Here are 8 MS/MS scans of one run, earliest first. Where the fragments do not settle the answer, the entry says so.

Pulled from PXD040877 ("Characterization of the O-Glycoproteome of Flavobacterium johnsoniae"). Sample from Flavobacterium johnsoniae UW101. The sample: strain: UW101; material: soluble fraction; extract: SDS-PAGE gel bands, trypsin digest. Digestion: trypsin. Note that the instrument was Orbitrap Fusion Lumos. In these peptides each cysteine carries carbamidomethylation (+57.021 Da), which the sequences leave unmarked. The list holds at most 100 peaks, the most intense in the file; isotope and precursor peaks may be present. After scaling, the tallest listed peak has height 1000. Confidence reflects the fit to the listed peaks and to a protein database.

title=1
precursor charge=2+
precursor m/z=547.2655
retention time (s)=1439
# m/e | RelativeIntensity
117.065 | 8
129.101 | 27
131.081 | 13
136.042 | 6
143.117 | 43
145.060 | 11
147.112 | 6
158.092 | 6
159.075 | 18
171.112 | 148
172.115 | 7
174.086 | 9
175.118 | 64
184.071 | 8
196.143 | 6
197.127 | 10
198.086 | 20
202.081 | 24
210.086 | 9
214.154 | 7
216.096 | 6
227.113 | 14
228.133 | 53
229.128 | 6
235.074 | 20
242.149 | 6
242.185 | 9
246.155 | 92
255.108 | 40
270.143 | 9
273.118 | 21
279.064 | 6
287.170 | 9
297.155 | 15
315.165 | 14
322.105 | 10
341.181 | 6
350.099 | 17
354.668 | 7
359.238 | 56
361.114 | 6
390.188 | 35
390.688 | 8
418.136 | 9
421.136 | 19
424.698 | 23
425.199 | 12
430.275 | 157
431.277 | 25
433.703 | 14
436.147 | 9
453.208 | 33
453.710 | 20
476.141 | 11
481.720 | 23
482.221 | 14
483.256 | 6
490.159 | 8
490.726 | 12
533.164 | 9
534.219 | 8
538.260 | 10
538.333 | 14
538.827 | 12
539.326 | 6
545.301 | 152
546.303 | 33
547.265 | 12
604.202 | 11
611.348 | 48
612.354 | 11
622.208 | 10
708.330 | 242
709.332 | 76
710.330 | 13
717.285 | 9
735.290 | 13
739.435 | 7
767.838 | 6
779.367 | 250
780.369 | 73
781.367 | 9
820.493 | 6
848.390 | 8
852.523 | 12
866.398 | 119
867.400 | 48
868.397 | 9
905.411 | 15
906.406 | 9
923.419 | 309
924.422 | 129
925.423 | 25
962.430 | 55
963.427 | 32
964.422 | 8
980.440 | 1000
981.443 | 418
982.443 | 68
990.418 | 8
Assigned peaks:
y1 +R	175.12
y2 +A	246.16
y3 +I	359.24
y4 +A	430.28
y5 +D	545.30
y6 +M(diox)	708.33
y6^2+	354.67
y7 +A	779.37
y7^2+	390.19
y8 +S	866.40
y8^2+	433.70
y9 +G	923.42
y10 +G	980.44
y10^2+	490.73
b2 +IG	171.11
b3 +G	228.13
b4 +S	315.17
b8	735.29
y1-17	158.09
y2-17	229.13
y8-18^2+	424.70
y9-18	905.41
y9-18^2+	453.21
y10-18	962.43
y10-18^2+	481.72
b4-18	297.16
b8-18	717.29
a2	143.12
a4	287.17
parent-18^2+	538.26
parent^2+	547.27
int GS-28	117.07
int SA-28	131.08
int GS	145.06
int SA	159.08
int GGS-18	184.07
int GSA-18	198.09
int GGS	202.08
int GSA	216.10
int AM(diox)	235.07
int GGSA	273.12
int M(diox)D	279.06
int SAM(diox)	322.11
int AM(diox)D	350.10
int AM(diox)DA	421.14
b2 M+1	172.12
y7^2+ M+1	390.69
y8-18^2+ M+1	425.20
y4 M+1	431.28
y9-18^2+ M+1	453.71
y10-18^2+ M+1	482.22
y5 M+1	546.30
y6 M+1	709.33
y6 M+2	710.33
y7 M+1	780.37
y7 M+2	781.37
y8 M+1	867.40
y8 M+2	868.40
y9 M+1	924.42
y9 M+2	925.42
y10-18 M+1	963.43
y10-18 M+2	964.42
y10 M+1	981.44
y10 M+2	982.44
Call: IGGSAM(diox)DAIAR (good, 90%)
Backbone bonds with an ion: 10 of 10

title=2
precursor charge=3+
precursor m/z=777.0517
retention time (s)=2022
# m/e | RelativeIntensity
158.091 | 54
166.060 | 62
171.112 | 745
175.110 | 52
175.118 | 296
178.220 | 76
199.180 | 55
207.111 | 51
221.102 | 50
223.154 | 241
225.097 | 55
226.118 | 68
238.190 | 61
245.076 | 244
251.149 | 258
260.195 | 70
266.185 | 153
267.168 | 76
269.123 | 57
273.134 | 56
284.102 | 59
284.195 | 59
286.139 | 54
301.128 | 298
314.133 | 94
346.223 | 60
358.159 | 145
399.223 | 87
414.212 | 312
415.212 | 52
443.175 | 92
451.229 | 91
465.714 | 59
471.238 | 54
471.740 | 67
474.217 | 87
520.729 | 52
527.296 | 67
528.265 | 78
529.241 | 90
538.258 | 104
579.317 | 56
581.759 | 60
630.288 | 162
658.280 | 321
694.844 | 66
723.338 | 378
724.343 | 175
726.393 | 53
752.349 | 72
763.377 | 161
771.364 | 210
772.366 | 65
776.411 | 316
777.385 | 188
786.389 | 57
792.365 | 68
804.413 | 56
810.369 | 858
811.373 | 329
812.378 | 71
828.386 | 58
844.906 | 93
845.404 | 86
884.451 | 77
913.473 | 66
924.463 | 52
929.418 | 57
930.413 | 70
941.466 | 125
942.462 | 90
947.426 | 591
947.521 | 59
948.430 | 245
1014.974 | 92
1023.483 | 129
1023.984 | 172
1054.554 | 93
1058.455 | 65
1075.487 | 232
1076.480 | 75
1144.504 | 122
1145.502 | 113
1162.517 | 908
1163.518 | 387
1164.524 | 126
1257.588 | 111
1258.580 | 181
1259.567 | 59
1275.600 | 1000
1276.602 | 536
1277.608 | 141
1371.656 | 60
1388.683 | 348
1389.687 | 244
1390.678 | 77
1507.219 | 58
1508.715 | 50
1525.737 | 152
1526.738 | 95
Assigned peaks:
y1 +R	175.12
y3 +FE	451.23
y3^2+	226.12
y4 +S	538.26
y6 +GQ	723.34
y7 +S	810.37
y8 +H	947.43
y8^2+	474.22
y9 +Q	1075.49
y10 +S	1162.52
y10^2+	581.76
y11 +I	1275.60
y12 +I	1388.68
y12^2+	694.84
y13 +H	1525.74
y13^2+	763.38
y14^2+ +Y	844.91
y17^2+ +DEL	1023.48
b2 +(ac)-LK	284.20
b3 +D	399.22
b4 +E	528.27
b6 +LY	804.41
b7 +H	941.47
b7^2+	471.24
b8 +I	1054.55
y1-17	158.09
y7-18	792.37
y8-18	929.42
y9-17	1058.46
y9-18^2+	529.24
y10-18	1144.50
y11-18	1257.59
y11-17	1258.58
y12-17	1371.66
y13-17	1508.72
y17-17^2+	1014.97
b2-18	266.19
b2-17	267.17
a6	776.41
a7	913.47
int HI-28	223.15
int HS	225.10
int DE	245.08
int HI	251.15
int YH-28	273.13
int YH	301.13
int DEL	358.16
int LYH	414.21
int LYHI	527.30
int LYH M+1	415.21
y6 M+1	724.34
y7 M+1	811.37
y7 M+2	812.38
y14^2+ M+1	845.40
b7 M+1	942.46
y8 M+1	948.43
y17^2+ M+1	1023.98
y10-18 M+1	1145.50
y10 M+1	1163.52
y10 M+2	1164.52
y11 M+1	1276.60
y11 M+2	1277.61
y12 M+1	1389.69
y12 M+2	1390.68
y13 M+1	1526.74
Call: (ac)-LKDELYHIISQHSGQSFER (fair, 80%); or LK(ac)DELYHIISQHSGQSFER (speculative, 5%)

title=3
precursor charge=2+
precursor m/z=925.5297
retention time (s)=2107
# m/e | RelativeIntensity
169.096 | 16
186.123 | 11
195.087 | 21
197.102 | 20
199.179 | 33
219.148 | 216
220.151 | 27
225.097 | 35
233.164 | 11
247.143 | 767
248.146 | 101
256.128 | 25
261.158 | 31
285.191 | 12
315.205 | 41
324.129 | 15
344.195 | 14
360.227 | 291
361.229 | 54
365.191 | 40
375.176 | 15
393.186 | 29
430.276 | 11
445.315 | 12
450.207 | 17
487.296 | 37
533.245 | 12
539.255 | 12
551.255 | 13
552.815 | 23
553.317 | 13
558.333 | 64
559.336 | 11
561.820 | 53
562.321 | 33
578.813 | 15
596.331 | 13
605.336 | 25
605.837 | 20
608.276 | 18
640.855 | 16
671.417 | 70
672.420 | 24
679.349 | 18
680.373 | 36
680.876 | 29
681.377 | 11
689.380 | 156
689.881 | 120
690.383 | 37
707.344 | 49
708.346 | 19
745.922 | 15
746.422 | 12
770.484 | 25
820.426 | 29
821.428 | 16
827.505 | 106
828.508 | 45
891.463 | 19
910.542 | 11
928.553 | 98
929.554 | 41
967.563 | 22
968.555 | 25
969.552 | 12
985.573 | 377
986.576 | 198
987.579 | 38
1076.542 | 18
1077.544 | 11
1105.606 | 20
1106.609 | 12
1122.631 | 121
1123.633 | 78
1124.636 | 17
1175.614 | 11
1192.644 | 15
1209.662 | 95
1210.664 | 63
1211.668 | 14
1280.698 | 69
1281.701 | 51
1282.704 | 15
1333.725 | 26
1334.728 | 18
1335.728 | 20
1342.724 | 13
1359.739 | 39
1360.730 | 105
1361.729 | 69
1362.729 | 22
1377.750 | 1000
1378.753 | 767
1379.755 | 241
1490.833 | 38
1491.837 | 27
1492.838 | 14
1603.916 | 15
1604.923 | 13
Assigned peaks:
y4	430.28
y5 +G	487.30
y6 +A	558.33
y7 +I	671.42
y8 +V	770.48
y9 +G	827.51
y10 +T	928.55
y11 +G	985.57
y12 +H	1122.63
y12^2+	561.82
y13 +S	1209.66
y13^2+	605.34
y14 +A	1280.70
y14^2+	640.86
y15 +P	1377.75
y15^2+	689.38
y16 +I	1490.83
y16^2+	745.92
y17 +L	1603.92
b2 +VF	247.14
b3 +L	360.23
y1-17	186.12
y2-17	285.19
y10-18	910.54
y11-18	967.56
y11-17	968.56
y12-17	1105.61
y12-18^2+	552.82
y13-17	1192.64
y13-18^2+	596.33
y15-18	1359.74
y15-17	1360.73
y15-18^2+	680.37
a2	219.15
int PA	169.10
int HG	195.09
int SH-28	197.10
int SH	225.10
int FL-28	233.16
int PAS	256.13
int FL	261.16
int PASH	393.19
int PASHG	450.21
int PASHGT	551.26
a2 M+1	220.15
b2 M+1	248.15
b3 M+1	361.23
y12-18^2+ M+1	553.32
y6 M+1	559.34
y12^2+ M+1	562.32
y13^2+ M+1	605.84
y7 M+1	672.42
y15-18^2+ M+1	680.88
y15-18^2+ M+2	681.38
y15^2+ M+1	689.88
y15^2+ M+2	690.38
y16^2+ M+1	746.42
y9 M+1	828.51
y10 M+1	929.55
y11-17 M+1	969.55
y11 M+1	986.58
y11 M+2	987.58
y12-17 M+1	1106.61
y12 M+1	1123.63
y12 M+2	1124.64
y13 M+1	1210.66
y13 M+2	1211.67
y14 M+1	1281.70
y14 M+2	1282.70
y15-17 M+1	1361.73
y15-17 M+2	1362.73
y15 M+1	1378.75
y15 M+2	1379.76
y16 M+1	1491.84
y16 M+2	1492.84
y17 M+1	1604.92
Call: VFLIPASHGTGVIAGGAVR(me2) (good, 90%)
Backbone bonds with an ion: 14 of 18

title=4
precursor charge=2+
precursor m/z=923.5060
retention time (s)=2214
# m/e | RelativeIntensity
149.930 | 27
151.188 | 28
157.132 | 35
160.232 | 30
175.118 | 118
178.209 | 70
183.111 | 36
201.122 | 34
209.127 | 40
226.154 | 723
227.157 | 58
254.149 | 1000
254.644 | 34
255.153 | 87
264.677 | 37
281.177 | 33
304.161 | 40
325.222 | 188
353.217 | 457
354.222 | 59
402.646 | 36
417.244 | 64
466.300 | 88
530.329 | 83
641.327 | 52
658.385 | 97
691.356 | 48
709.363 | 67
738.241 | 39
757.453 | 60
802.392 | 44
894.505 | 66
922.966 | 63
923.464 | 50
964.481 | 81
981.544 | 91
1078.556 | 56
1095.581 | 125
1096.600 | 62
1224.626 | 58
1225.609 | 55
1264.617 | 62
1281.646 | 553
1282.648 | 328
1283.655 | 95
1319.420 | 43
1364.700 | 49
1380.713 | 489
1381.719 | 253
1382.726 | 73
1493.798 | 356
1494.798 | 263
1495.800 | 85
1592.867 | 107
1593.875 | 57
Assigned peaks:
y1 +R	175.12
y2 +E	304.16
y3 +I	417.24
y4 +I	530.33
y5 +Q	658.39
y6 +V	757.45
y7 +H	894.51
y8 +S	981.54
y9 +N	1095.58
y10 +E	1224.63
y11 +G	1281.65
y11^2+	641.33
y12 +V	1380.71
y13 +I	1493.80
y14 +V	1592.87
b2 +(+26)-NL	254.15
b3 +V	353.22
b4 +I	466.30
y9-17	1078.56
y11-17	1264.62
a2	226.15
a3	325.22
a2 M+1	227.16
b2 M+1	255.15
b3 M+1	354.22
y11 M+1	1282.65
y11 M+2	1283.66
y12 M+1	1381.72
y12 M+2	1382.73
y13 M+1	1494.80
y13 M+2	1495.80
y14 M+1	1593.88
Call: (+26)-NLVIVGENSHVQIIER (good, 85%)
Backbone bonds with an ion: 14 of 15

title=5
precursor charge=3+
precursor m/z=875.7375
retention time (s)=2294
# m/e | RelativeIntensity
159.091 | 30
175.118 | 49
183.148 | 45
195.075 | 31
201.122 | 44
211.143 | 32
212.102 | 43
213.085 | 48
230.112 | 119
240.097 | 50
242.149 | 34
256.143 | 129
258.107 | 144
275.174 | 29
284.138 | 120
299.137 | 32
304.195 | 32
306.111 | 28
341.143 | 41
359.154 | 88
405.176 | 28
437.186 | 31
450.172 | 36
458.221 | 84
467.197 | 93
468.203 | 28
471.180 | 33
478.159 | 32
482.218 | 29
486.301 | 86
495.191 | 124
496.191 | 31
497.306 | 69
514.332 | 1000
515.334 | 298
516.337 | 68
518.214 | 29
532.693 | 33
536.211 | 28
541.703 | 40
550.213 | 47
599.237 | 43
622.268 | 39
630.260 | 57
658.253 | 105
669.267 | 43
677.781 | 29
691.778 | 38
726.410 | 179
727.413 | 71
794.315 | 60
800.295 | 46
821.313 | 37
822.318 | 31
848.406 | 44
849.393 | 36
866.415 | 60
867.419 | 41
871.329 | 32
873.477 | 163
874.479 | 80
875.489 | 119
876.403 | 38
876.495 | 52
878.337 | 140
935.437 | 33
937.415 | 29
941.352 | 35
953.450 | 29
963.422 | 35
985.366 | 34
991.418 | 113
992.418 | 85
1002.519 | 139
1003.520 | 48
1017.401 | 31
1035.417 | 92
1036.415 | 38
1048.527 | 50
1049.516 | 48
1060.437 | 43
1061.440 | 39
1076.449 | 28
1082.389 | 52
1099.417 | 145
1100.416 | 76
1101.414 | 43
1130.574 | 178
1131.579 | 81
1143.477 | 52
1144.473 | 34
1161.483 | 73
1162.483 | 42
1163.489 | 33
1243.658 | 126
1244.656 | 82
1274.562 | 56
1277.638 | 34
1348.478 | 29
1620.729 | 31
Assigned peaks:
y2 +TR(me2)	304.20
y4 +PI	514.33
y6 +PD	726.41
y7 +F	873.48
y8 +E	1002.52
y9 +Q	1130.57
y10 +L	1243.66
b3 +TGM(ox)	306.11
b5 +GD	478.16
b8 +GQH	800.30
b9 +A	871.33
b10 +N	985.37
b11 +N	1099.42
b11^2+	550.21
b13^2+ +PW	691.78
y4-17	497.31
b6-64	471.18
b7-64	599.24
b11-64	1035.42
b11-17	1082.39
b11-17^2+	541.70
int PI-28	183.15
int PI	211.14
int NP	212.10
int PD	213.09
int QE-28	230.11
int QE-18	240.10
int LQ	242.15
int PW-28	256.14
int QE	258.11
int PW	284.14
int QEF	405.18
int HANN	437.19
imm. W	159.09
y4 M+1	515.33
y4 M+2	516.34
y6 M+1	727.41
y7 M+1	874.48
y8 M+1	1003.52
b11-64 M+1	1036.42
b11 M+1	1100.42
b11 M+2	1101.41
y9 M+1	1131.58
y10 M+1	1244.66
Call: TGM(ox)GDGQHANNPWLQEFPDPITR(me2) (tentative, 60%)

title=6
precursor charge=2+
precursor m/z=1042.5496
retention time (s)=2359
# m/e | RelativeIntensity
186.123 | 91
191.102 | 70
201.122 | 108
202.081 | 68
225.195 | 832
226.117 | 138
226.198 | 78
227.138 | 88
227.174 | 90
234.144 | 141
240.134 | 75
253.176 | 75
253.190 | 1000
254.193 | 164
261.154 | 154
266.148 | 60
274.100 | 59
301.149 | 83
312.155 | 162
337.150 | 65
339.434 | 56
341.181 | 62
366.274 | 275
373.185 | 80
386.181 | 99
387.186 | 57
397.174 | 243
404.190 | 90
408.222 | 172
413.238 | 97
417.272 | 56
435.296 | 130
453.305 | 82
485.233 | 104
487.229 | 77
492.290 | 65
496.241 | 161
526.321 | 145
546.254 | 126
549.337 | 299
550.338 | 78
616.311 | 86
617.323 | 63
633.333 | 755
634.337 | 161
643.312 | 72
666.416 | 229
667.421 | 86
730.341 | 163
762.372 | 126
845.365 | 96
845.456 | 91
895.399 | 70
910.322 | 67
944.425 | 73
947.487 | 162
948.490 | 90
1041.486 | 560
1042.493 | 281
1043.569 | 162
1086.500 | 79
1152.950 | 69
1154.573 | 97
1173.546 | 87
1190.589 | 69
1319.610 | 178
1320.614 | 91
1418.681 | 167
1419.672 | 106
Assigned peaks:
y2 +NK	261.15
y3 +F	408.22
y5 +PQ	633.33
y6 +E	762.37
y8 +GK	947.49
y11 +EQD	1319.61
y12 +V	1418.68
b2 +(+26)-LL	253.19
b3 +I	366.27
b4 +S	453.31
b6 +NV	666.42
y5-17	616.31
y10-17	1173.55
b4-18	435.30
b5-18	549.34
a2	225.20
int GK	186.12
int IS	201.12
int SN	202.08
int PQ	226.12
int LI	227.17
int SNV	301.15
int PQF	373.19
int PQFN	487.23
a2 M+1	226.20
b2 M+1	254.19
b5-18 M+1	550.34
y5 M+1	634.34
b6 M+1	667.42
y8 M+1	948.49
y11 M+1	1320.61
Call: (+26)-LLISNVVEQDGKEPQFNK (good, 90%)
Backbone bonds with an ion: 10 of 17

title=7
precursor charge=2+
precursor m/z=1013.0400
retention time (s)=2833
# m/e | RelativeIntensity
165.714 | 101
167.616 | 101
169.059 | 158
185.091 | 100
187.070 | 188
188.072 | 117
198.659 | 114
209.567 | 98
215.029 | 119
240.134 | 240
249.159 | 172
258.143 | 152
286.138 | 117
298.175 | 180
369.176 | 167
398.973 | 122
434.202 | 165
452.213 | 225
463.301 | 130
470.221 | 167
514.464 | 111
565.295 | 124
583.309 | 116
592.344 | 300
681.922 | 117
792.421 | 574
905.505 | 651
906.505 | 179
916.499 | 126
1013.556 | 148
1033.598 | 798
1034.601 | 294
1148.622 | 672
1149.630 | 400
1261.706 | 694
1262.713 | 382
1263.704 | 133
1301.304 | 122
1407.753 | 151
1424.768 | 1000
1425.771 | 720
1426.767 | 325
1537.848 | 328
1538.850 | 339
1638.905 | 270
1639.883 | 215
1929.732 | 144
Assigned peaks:
y3 +FIR(me2)	463.30
y4 +E	592.34
y6 +AE	792.42
y7 +L	905.51
y8 +K	1033.60
y9 +D	1148.62
y10 +L	1261.71
y11 +Y	1424.77
y12 +L	1537.85
y13 +T	1638.91
b2 +EG	187.07
b3 +V	286.14
y11-17	1407.75
b2-18	169.06
b4-18	369.18
b5-18	470.22
b6-18	583.31
a3	258.14
y7 M+1	906.51
y8 M+1	1034.60
y9 M+1	1149.63
y10 M+1	1262.71
y11 M+1	1425.77
y11 M+2	1426.77
y12 M+1	1538.85
Call: EGVTTLYLDKLAEEFIR(me2) (good, 85%)
Backbone bonds with an ion: 12 of 16

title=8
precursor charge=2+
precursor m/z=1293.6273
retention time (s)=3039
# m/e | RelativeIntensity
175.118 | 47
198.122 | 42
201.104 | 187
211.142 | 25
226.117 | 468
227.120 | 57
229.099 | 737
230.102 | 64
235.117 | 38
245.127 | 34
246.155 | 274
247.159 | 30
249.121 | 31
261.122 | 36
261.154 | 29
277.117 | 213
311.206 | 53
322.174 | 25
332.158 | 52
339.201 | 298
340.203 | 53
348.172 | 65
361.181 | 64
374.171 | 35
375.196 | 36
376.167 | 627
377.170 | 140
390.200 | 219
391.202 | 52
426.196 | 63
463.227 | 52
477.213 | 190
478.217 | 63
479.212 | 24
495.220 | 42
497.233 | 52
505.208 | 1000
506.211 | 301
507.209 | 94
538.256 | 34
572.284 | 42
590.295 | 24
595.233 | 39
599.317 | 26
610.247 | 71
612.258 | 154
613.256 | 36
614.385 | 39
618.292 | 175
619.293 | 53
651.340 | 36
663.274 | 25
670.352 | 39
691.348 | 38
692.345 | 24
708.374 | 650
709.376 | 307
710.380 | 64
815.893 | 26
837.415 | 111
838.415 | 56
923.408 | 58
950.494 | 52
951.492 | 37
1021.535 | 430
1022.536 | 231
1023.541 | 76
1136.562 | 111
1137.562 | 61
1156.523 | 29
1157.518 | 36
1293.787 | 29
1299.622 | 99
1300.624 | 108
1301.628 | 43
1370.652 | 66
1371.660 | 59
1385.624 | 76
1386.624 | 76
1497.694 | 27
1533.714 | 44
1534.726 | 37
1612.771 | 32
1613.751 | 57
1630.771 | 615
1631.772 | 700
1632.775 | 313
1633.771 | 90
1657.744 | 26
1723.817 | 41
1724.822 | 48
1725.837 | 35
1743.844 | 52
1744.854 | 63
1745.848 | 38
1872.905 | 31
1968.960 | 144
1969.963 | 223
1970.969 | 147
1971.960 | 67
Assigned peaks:
y1 +R	175.12
y2 +A	246.16
y3 +D	361.18
y6 +PHI	708.37
y7 +E	837.42
y8 +L	950.49
y9 +A	1021.54
y10 +D	1136.56
y11 +Y	1299.62
y12 +A	1370.65
y13 +Y	1533.71
y14 +P	1630.77
y14^2+	815.89
y15 +L	1743.84
y17 +PQ	1968.96
b2 +(+26)-MA	229.10
b3 +F	376.17
b4 +E	505.21
b5 +L	618.29
y6-17	691.35
y14-18	1612.77
y14-17	1613.75
a2	201.10
a3	348.17
a4	477.21
a5	590.30
int PQ-28	198.12
int LP	211.14
int PQ	226.12
int PH	235.12
int FE-28	249.12
int PY	261.12
int FE	277.12
int PYA	332.16
int LPQ	339.20
int FEL	390.20
int PHID	463.23
int PYAY	495.22
int PQLPY	599.32
int PYAYD	610.25
int PQLPYA	670.35
int PQ M+1	227.12
b2 M+1	230.10
y2 M+1	247.16
int LPQ M+1	340.20
b3 M+1	377.17
int FEL M+1	391.20
a4 M+1	478.22
b4 M+1	506.21
b5 M+1	619.29
y6-17 M+1	692.35
y6 M+1	709.38
y6 M+2	710.38
y7 M+1	838.42
y8 M+1	951.49
y9 M+1	1022.54
y9 M+2	1023.54
y10 M+1	1137.56
y11 M+1	1300.62
y11 M+2	1301.63
y12 M+1	1371.66
y13 M+1	1534.73
y14 M+1	1631.77
y14 M+2	1632.78
y14 M+3	1633.77
y15 M+1	1744.85
y15 M+2	1745.85
y17 M+1	1969.96
y17 M+2	1970.97
y17 M+3	1971.96
Call: (+26)-MAFELPQLPYAYDALEPHIDAR (good, 90%)
Backbone bonds with an ion: 17 of 21